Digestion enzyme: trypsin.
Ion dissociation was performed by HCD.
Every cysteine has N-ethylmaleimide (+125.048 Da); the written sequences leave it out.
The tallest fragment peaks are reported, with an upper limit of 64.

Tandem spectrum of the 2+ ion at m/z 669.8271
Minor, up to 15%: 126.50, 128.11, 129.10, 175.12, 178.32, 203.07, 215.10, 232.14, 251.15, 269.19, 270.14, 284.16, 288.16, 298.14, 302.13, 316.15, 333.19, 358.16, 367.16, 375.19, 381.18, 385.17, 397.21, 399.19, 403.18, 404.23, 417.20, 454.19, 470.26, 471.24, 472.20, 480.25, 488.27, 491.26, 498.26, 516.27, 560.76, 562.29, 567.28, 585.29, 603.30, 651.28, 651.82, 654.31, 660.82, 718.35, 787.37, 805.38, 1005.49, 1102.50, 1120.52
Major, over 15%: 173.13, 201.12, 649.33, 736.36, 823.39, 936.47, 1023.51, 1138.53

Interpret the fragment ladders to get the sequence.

With a charge of 2+, the precursor at m/z 669.8271 amounts to 1337.640 Da as a neutral molecule.

The y series goes from the C-terminus, and its starting value is water plus a proton (19.018):
y1 175.12: +156.10 = R
y2 232.14: +57.02 = G
y3 333.19: +101.05 = T
y4 404.23: +71.04 = A
y5 491.26: +87.03 = S
y6 562.29: +71.03 = A
y7 649.33: +87.04 = S
y8 736.36: +87.03 = S
y9 823.39: +87.03 = S
y10 936.47: +113.08 = L/I
y11 1023.51: +87.04 = S
y12 1138.53: +115.02 = D
From: last y ion; to: whole peptide (MH+); difference: 200.12 = maybe L/I + S, or T + V; order not shown

Starting from a proton (1.007), the b series reads from the N-terminus:
b2 201.12: +200.11 = maybe L/I + S, or T + V; order not shown
b3 316.15: +115.03 = D
b4 403.18: +87.03 = S
b5 516.27: +113.09 = L/I
b6 603.30: +87.03 = S

Together the steps give {200.11}DSLSSSASATGR, with each open stretch written as its mass. Each L may be isoleucine.

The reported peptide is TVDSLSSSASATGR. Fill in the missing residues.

200.11 = TV (calculated 200.116)
Calculated mass 1337.642 Da; observed 1337.640 Da.

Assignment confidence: 99%
Labelled peaks:
ion	m/z
a2+	173.13
y1+	175.12
b2+	201.12
internal DS	203.07
internal VD	215.10
y2+	232.14
a3+	288.16
b3-H2O+	298.14
internal VDS	302.13
b3+	316.15
y3+	333.19
a4+	375.19
b4-H2O+	385.17
b4+	403.18
y4+	404.23
a5+	488.27
y5+	491.26
b5-H2O+	498.26
b5+	516.27
y12-H2O++	560.76
y6+	562.29
b6-H2O+	585.29
b6+	603.30
y7+	649.33
precursor-H2O++	660.82
y8-H2O+	718.35
y8+	736.36
y9-H2O+	805.38
y9+	823.39
y10+	936.47
y11-H2O+	1005.49
y11+	1023.51
y12-H2O+	1120.52
y12+	1138.53